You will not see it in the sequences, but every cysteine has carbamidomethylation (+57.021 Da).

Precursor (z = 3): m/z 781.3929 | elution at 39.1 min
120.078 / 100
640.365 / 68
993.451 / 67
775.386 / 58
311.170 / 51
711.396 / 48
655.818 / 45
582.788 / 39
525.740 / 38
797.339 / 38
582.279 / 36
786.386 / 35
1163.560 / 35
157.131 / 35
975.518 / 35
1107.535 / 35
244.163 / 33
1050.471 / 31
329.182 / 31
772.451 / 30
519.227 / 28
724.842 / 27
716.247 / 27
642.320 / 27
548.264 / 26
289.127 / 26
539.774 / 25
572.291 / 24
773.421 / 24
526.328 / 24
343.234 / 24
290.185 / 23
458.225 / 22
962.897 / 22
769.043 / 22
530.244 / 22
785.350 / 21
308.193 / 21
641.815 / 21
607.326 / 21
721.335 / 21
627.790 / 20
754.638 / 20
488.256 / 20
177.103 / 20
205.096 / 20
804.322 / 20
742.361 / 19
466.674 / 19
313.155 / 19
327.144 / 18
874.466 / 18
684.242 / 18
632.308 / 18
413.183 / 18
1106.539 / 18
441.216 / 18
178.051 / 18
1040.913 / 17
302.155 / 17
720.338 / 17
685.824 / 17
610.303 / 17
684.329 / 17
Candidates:
1) LND(-18.01)GHFMPVLGFGTYAPAEVPK, 80%
Fragment annotation: imm(F) = 120.08 | internal GF-28 = 177.10 | internal GF = 205.10 | y2 = 244.16 | y3 = 343.23 | y9(2+) = 488.26 | b5 = 519.23 | b11(2+) = 582.28 | y12-17(2+) = 610.30 | y6 = 640.37 | b12(2+) = 655.82 | b13(2+) = 684.33 | y7 = 711.40 | y15(2+) = 773.42 | prec-18(3+) = 775.39 | b7 = 797.34 | y8 = 874.47 | y9 = 975.52 | b9 = 993.45 | b10 = 1106.54 | b11 = 1163.56

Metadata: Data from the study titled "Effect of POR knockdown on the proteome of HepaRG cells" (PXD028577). Species sampled: Homo sapiens. Proteomic effects of CRISPR/Cas9-mediated POR knockdown in the human hepatic cell line HepaRG were studied. Two independent POR knockdown lines were compared with a vector control line using label-free LC-MS/MS, with three biological replicates each. The sample: strain: HepaRG; material: differentiated HepaRG cells. Protease: trypsin. Measurements were performed with 6550 iFunnel Q-TOF LC/MS as the instrument.